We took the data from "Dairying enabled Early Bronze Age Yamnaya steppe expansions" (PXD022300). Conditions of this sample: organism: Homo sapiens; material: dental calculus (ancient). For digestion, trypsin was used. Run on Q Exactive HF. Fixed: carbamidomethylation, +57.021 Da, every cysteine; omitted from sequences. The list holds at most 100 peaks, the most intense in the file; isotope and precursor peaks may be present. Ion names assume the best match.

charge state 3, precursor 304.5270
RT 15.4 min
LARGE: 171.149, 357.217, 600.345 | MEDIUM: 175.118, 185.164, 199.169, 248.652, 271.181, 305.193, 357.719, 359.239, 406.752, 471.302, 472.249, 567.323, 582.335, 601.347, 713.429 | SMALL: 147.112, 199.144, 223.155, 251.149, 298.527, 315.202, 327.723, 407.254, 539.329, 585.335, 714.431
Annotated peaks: 147.112 = y1 +K, 315.202 = y3 +PA, 471.302 = y4 +R, 600.345 = y5 +E, 713.429 = y6 +I, 357.217 = y6^2+, 406.752 = y7^2+ +V, 199.144 = b2 +VV, 582.335 = y5-18, 171.149 = a2, 357.719 = y6^2+ 13C, 407.254 = y7^2+ 13C, 601.347 = y5 13C, 714.431 = y6 13C
Proposed peptide: VVIERPAK
Confidence: 99%
Could also be: -
Modifications: none | Molecular formula: C41H74N12O11 | Mass error: -0.9 ppm | Bond coverage: 6 of 7 | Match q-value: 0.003 | Order not fixed by the main ion series: P6-A7